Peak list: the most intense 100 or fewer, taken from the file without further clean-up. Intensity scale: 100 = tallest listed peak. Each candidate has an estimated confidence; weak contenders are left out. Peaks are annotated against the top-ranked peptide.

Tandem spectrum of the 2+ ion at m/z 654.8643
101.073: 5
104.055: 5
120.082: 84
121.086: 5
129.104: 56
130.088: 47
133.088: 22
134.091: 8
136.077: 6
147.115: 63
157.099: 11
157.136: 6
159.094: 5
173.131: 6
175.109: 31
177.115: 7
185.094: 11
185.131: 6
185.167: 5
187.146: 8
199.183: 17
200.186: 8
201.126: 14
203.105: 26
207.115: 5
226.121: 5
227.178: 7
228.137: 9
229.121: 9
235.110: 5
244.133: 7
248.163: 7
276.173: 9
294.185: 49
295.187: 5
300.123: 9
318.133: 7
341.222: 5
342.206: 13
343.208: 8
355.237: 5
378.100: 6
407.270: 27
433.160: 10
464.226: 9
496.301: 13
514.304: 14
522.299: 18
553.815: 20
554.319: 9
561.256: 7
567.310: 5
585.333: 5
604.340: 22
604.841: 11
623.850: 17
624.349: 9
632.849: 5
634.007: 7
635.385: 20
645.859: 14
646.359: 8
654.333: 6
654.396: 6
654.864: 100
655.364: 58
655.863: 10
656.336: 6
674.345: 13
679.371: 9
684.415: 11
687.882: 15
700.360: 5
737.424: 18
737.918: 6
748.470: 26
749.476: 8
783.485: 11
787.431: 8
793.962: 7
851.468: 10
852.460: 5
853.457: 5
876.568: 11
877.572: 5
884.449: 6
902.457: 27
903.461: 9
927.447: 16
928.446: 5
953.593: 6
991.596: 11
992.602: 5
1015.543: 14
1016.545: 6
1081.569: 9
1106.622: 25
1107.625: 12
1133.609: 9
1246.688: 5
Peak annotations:
mz,ion
147.115,y1
294.185,y2
407.270,y3
522.299,y4
635.385,y5
748.470,y6
876.568,y7
991.596,y8
496.301,y8++
1106.622,y9
553.815,y9++
604.340,y10++
203.105,b2
318.133,b3
433.160,b4
561.256,b5
674.345,b6
787.431,b7
902.457,b8
1015.543,b9
129.104,y1-H2O
130.088,y1-NH3
276.173,y2-H2O
185.094,b2-H2O
300.123,b3-H2O
884.449,b8-H2O
175.109,a2
645.859,parent-H2O++
654.864,parent++
199.183,internal-LI-CO
201.126,internal-ID-CO
227.178,internal-LI
229.121,internal-ID
244.133,internal-DK
342.206,internal-LID
120.082,immonium F
121.086,immonium F isotope
295.187,y2 isotope
554.319,y9++ isotope
604.841,y10++ isotope
646.359,parent-H2O++ isotope
655.364,parent++ isotope
655.863,parent++ 2nd isotope
749.476,y6 isotope
877.572,y7 isotope
903.461,b8 isotope
992.602,y8 isotope
1016.545,b9 isotope
1107.625,y9 isotope
Assignment: TTDDKLIDIFK
Posterior probability: 99%
Lower-ranked matches: nothing close
Modifications: none
Theoretical neutral mass: 1307.6973 Da
Bond coverage: 10 of 10
Observed mass: 1307.714 Da
Stretches of unproven order: none

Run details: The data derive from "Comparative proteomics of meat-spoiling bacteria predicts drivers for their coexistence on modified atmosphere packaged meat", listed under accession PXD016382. Proteolytic enzyme: trypsin. The fragmentation method was HCD, and the measurements were made on Q Exactive HF-X.